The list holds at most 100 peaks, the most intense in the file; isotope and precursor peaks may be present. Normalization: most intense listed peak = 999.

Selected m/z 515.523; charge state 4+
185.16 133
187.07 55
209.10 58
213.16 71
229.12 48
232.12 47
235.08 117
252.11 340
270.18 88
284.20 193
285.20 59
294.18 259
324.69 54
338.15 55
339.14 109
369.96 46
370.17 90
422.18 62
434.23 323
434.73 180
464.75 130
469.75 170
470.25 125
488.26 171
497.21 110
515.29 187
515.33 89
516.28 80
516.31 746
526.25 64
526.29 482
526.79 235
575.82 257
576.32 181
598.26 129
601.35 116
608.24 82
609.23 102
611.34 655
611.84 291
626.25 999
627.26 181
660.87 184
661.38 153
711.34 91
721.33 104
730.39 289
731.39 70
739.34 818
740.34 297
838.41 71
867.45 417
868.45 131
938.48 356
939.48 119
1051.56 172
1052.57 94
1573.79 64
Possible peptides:
#1 NHSTGELVAVLAHEIGHFK: very strong, 99%
Modifications: none
Theoretical neutral mass: 2058.0647 Da
Intensity explained: 86%
Bonds covered: 14 of 18
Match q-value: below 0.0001
Source protein: CAAX prenyl protease 1, putative (CT1509, Q8KCB5)
Residues: 264-282
Organism: Chlorobaculum tepidum
Neutral mass: 2058.063 Da
Peak assignments: 626.25 is b6; 739.34 is b7; 611.34 is y11^2; 526.29 is y9^2; 867.45 is y7; 938.48 is y8; 252.11 is b2; 434.23 is y7^2; 740.34 is b7 M+1; 611.84 is y11^2 M+1; 730.39 is y6; 294.18 is y2; 575.82 is y10^2; 526.79 is y9^2 M+1; 284.20 is int LVA; 660.87 is y12^2; 576.32 is y10^2 M+1; 627.26 is b6 M+1; 434.73 is y7^2 M+1; 1051.56 is y9; 488.26 is y4; 469.75 is y8^2; 661.38 is y12^2 M+1; 185.16 is int LV-28; 868.45 is y7 M+1; 598.26 is a6; 470.25 is y4-18; 939.48 is y8 M+1; 235.08 is b2-17; 601.35 is y5; 497.21 is b5; 339.14 is b3; 721.33 is b7-18; 609.23 is b6-17; 1052.57 is y9 M+1; 711.34 is a7; 370.17 is b7^2; 270.18 is int VAV; 608.24 is b6-18; 838.41 is b8; 213.16 is int LV; 731.39 is y6 M+1; 422.18 is b4-18; 285.20 is int LVA M+1; 209.10 is int AH; 338.15 is int AHE; 187.07 is int GE

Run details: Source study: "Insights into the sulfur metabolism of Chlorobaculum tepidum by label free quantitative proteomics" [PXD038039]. Organism: Chlorobaculum tepidum TLS. Sample details: material: whole cell lysate; time: 20 hours post incubation. The sample was digested using trypsin. Precursor fragmentation: HCD.